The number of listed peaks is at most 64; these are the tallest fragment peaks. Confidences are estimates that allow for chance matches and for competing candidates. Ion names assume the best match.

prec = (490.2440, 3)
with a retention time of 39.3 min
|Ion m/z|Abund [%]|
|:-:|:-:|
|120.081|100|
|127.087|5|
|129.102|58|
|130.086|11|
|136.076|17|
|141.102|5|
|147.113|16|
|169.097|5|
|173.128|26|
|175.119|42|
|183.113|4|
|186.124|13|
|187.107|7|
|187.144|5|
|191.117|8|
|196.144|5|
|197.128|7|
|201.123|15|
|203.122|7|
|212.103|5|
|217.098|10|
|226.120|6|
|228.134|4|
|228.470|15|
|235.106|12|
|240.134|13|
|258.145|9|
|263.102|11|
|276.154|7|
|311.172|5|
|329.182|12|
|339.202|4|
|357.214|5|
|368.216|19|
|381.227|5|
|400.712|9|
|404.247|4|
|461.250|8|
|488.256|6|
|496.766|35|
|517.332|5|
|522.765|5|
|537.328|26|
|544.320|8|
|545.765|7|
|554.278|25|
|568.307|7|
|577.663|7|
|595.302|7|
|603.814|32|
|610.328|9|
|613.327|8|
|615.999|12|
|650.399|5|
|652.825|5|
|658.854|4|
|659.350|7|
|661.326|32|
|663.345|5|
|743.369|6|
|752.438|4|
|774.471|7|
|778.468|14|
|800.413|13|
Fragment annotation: y1 (175.12), y5²⁺ (368.22), y7²⁺ (461.25), y8²⁺ (496.77), y9²⁺ (554.28), y10²⁺ (603.81), y11²⁺ (661.33), b2 (263.10), y8-NH3²⁺ (488.26), y9-NH3²⁺ (545.77), y10-NH3²⁺ (595.30), a2 (235.11), EK-H2O internal (240.13), EK internal (258.15), imm F (120.08)
What it could be:
* FDVDAADEKFRR - very high
Mods: none
Molecular formula: C64H97N19O21
Theoretical neutral mass: 1467.7106 Da
Precursor mass error: -0.3 ppm
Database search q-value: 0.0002
Protein match: 5'-3' exoribonuclease 2 (XRN2, Q9H0D6)
Protein's organism: Homo sapiens
Precursor neutral mass: 1467.710 Da

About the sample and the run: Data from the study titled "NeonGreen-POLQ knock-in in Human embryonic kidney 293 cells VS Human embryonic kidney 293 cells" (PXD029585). Biological source: Homo sapiens. Sample details: strain: HEK-293T; material: nuclear extract; extract: mNeonGreen-Trap immunoprecipitation. Protein digestion was performed with trypsin. Recorded with HCD fragmentation (instrument: Orbitrap Exploris 480).